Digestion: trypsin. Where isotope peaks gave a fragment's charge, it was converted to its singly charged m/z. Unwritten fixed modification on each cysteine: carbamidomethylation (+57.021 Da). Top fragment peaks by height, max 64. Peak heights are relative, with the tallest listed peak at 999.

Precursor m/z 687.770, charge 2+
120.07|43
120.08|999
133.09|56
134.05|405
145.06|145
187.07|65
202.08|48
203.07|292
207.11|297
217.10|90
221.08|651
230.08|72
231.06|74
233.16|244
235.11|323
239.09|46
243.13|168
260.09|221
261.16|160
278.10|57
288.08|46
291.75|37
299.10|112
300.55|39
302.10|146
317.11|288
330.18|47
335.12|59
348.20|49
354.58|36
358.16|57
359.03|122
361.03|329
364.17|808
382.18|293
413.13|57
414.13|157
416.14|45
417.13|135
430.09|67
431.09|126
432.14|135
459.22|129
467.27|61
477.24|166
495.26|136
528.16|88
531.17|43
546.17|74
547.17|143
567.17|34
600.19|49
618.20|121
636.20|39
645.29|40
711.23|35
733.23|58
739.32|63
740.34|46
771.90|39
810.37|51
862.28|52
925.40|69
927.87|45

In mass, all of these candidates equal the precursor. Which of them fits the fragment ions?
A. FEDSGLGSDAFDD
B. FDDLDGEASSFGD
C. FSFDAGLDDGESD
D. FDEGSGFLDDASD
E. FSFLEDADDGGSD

Candidate E. Matches (b and y ions) = 1 for A, 1 for B, 4 for C, 2 for D and 11 for E.

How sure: 99%
Peak assignments: 120.08 (immonium F), 134.05 (y1), 145.06 (int GS), 187.07 (int DA), 202.08 (int GGS), 203.07 (y2-H2O), 207.11 (a2), 217.10 (b2-H2O), 221.08 (y2), 230.08 (int DGG), 231.06 (int DD), 233.16 (int FL-CO), 235.11 (b2), 243.13 (int LE), 260.09 (y3-H2O), 261.16 (int FL), 278.10 (y3), 288.08 (int DDG), 302.10 (int DAD), 317.11 (y4-H2O), 330.18 (int SFL-H2O), 335.12 (y4), 348.20 (int SFL), 358.16 (int LED), 364.17 (b3-H2O), 382.18 (b3), 417.13 (int DADD), 432.14 (y5-H2O), 467.27 (a4), 477.24 (int SFLE), 495.26 (b4), 547.17 (y6-H2O), 618.20 (y7-H2O), 636.20 (y7), 733.23 (y8-H2O), 739.32 (b6), 810.37 (b7), 862.28 (y9-H2O), 925.40 (b8)